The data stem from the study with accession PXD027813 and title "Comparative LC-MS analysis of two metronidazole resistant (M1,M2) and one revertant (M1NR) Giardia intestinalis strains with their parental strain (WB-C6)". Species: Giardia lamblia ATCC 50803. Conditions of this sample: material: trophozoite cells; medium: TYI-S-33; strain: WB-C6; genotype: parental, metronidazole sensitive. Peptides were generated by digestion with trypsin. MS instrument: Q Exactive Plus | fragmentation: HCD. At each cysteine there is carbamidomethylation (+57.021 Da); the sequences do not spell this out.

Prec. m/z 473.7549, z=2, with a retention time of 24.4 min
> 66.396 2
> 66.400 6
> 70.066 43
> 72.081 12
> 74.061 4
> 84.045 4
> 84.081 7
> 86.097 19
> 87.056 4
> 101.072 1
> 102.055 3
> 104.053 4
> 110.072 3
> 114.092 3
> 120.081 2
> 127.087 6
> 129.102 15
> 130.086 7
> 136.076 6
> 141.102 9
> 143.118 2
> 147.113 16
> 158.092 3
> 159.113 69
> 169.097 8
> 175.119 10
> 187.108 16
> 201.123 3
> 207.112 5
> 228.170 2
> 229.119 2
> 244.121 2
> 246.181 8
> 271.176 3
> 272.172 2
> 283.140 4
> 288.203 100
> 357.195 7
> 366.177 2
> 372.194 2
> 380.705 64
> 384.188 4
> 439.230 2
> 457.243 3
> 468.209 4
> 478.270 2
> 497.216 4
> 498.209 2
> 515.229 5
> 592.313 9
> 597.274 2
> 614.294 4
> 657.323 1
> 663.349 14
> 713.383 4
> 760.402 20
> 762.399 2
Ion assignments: a2 at 159.11, y7++ at 380.71, P immonium at 70.07, y7 at 760.40, b2 at 187.11, y1 at 147.11, y1-H2O at 129.10, y6 at 663.35, V immonium at 72.08, y5 at 592.31, y2 at 246.18, b2-H2O at 169.10, K-NH3 immonium at 84.08, y1-NH3 at 130.09, PANTM internal at 515.23, T immonium at 74.06, PAN internal at 283.14, N immonium at 87.06, M immonium at 104.05, PANT internal at 384.19, PANTMV internal at 614.29, y4 at 478.27, y7-NH3++ at 372.19, y2-H2O at 228.17
First choice: SVPANTMVK [almost certain]
Modifications: none | Elemental formula: C40H71N11O13S | Precursor error: -0.1 ppm | Explained intensity: 60% | Bond coverage: 6 of 8 | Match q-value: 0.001 | Protein match: Uncharacterized protein (GL50803_004239, A8BVK6) | Species: Giardia intestinalis | Observed mass: 945.495 Da | Specificity: one end was not made by the enzyme | Stretches of unproven order: S1-V2, T6-M7